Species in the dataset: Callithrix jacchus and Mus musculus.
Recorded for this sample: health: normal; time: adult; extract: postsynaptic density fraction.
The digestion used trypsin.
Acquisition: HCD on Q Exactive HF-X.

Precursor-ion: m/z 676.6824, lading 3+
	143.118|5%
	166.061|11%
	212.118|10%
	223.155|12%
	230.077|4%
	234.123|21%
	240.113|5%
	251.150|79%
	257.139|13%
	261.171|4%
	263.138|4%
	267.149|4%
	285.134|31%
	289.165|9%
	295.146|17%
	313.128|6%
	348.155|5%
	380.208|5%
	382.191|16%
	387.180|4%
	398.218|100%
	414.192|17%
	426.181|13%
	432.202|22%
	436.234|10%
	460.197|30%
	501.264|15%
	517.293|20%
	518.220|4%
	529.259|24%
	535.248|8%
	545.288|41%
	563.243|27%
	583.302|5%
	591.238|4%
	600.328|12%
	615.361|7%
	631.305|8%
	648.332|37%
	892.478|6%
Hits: {"GIIEVENLNHC(cm)EFALLR": "45%", "something unlisted": "55%"}
Measured neutral mass: 2027.025 Da
What each peak is:
  143.118 a2